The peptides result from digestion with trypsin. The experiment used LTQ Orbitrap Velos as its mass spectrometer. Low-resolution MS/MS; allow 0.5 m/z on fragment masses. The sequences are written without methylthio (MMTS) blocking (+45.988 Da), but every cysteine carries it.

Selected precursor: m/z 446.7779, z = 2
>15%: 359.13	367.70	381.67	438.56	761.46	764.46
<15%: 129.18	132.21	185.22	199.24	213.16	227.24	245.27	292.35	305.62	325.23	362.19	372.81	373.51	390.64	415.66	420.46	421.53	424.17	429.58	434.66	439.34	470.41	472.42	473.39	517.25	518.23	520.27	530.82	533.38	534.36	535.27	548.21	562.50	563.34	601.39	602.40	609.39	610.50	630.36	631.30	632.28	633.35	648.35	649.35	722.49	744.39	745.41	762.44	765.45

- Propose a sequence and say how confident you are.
  KYKDILL
P(correct): 98%
Also possible: -

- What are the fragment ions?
  y2 +LL	245.27
y5 +KDI	601.39
y6 +Y	764.46
b4	535.27
b5 +I	648.35
b6 +L	761.46
b6 2+	381.67
y2-H2O	227.24
b4-H2O	517.25
b5-H2O	630.36
b5-NH3	631.30
b6-NH3	744.39
y5 13C	602.40
b5-NH3 13C	632.28
b5 13C	649.35
b6-NH3 13C	745.41
b6 13C	762.44
y6 13C	765.45

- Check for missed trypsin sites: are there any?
  The enzyme failed to cut after K1 and K3, giving a count of 2.

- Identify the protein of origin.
  Flightin (BEMITA_LOCUS2896, A0A9P0A3G7), residues 158 to 164 (not unique: other genes encoding it, 1).